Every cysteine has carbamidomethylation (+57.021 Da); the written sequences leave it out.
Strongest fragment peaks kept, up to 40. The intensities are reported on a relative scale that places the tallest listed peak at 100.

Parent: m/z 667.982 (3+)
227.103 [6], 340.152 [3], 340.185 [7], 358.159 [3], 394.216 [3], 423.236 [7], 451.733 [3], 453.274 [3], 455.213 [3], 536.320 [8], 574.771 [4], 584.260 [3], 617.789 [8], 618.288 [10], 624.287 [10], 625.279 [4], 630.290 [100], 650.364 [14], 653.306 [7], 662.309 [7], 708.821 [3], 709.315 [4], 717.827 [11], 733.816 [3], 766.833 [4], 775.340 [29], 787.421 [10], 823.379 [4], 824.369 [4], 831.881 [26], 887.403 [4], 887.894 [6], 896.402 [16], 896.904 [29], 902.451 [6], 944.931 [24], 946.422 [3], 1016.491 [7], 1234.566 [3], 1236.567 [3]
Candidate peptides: {"LPELDEASMNDHNIFTR": "99%"}
Elemental formula: C85H132N24O30S
Calculated monoisotopic mass: 2000.9262 Da
Matched intensity: 92%
Cleavages seen: 13 of 16
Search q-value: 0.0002
Measured neutral mass: 2000.924 Da
Order not fixed by the main ion series: S8-M9, F15-R17
Fragment annotation:
227.103 [6] internal-PE, 340.152 [3] internal-ELD-18, 340.185 [7] b3, 358.159 [3] internal-ELD, 394.216 [3] y6^2+, 423.236 [7] y3, 451.733 [3] y7^2+, 453.274 [3] b4, 455.213 [3] internal-PELD, 536.320 [8] y4, 574.771 [4] none, 584.260 [3] internal-PELDE, 617.789 [8] y10^2+, 618.288 [10] y10^2+ isotope, 624.287 [10] none, 625.279 [4] none, 630.290 [100] y16^3+, 650.364 [14] y5, 653.306 [7] y11^2+, 662.309 [7] p-17^3+, 708.821 [3] y12-18^2+, 709.315 [4] y12-17^2+, 717.827 [11] y12^2+, 733.816 [3] b13^2+, 766.833 [4] y13-17^2+, 775.340 [29] y13^2+, 787.421 [10] y6, 823.379 [4] none, 824.369 [4] none, 831.881 [26] y14^2+, 887.403 [4] y15-18^2+, 887.894 [6] y15-17^2+, 896.402 [16] y15^2+, 896.904 [29] y15^2+ isotope, 902.451 [6] y7, 944.931 [24] y16^2+, 946.422 [3] none, 1016.491 [7] y8, 1234.566 [3] y10, 1236.567 [3] none

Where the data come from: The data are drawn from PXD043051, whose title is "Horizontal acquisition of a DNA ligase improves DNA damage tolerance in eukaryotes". Species: Adineta vaga. Protein digestion was performed with trypsin. The instrument used was timsTOF Pro.